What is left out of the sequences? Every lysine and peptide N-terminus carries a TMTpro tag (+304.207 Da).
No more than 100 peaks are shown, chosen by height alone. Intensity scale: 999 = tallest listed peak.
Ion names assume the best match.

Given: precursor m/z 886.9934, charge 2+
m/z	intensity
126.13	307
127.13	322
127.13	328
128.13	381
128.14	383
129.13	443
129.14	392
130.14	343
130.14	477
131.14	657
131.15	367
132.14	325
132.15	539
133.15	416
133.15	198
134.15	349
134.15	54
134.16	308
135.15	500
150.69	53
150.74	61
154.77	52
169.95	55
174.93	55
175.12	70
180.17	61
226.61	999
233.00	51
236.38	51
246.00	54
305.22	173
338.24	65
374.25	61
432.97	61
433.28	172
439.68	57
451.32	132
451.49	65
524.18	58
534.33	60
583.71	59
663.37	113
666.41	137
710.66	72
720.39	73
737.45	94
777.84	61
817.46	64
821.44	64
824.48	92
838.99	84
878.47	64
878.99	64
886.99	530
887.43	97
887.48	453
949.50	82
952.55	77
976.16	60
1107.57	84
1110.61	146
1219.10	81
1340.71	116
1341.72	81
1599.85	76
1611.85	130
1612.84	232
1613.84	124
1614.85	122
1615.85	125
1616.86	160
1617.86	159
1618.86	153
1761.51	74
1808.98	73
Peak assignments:
y(1) +K	451.32
y(3) +SQ	666.41
y(4) +A	737.45
y(5) +S	824.48
y(7) +GA	952.55
y(9) +GT	1110.61
y(11) +TE	1340.71
b(1) +Q	433.28
b(2) +T	534.33
b(3) +E	663.37
b(4) +G	720.39
b(5) +T	821.44
b(6) +G	878.47
b(7) +A	949.50
b(9) +SA	1107.57
precursor^2	886.99
tag ion	305.22
reporter ion	126.13
reporter ion	127.13
reporter ion	127.13
reporter ion	128.13
reporter ion	128.14
reporter ion	129.13
reporter ion	129.14
reporter ion	130.14
reporter ion	130.14
reporter ion	131.14
reporter ion	131.15
reporter ion	132.14
reporter ion	132.15
reporter ion	133.15
reporter ion	133.15
reporter ion	134.15
reporter ion	134.15
reporter ion	134.16
reporter ion	135.15
y(11) isotope	1341.72
Candidate sequences:
1. QTEGTGASASQK (confidence 99%)
Calculated mass: 1771.9561 Da | Precursor mass error: +9.1 ppm | Explained intensity: 68% | Bond coverage: 10 of 11 | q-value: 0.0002 | Precursor neutral mass: 1771.972 Da

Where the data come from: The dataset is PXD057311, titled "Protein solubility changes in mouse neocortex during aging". The sample is from Mus musculus. The study examines how protein solubility changes in mouse neocortex during aging, profiling the insoluble proteome (insolubilome) as a readout of proteostasis. Neocortex tissue fractions from mice of different ages were labelled with 18-plex TMT, pooled and fractionated, so every run contains all conditions. Neocortex tissue fractions run on short gels, in-gel trypsin digestion, TMT 18-plex labelling, pooling, basic pH reverse phase fractionation, nano C18 LC-MS/MS (90 min gradient) in data-dependent HCD mode on an Orbitrap. Sample conditions: run type: fraction series; material: neocortex; fraction: basic pH fraction 54. Protease for the digest: trypsin. The measurements used Orbitrap Exploris 480 as the mass spectrometer and HCD for fragmentation.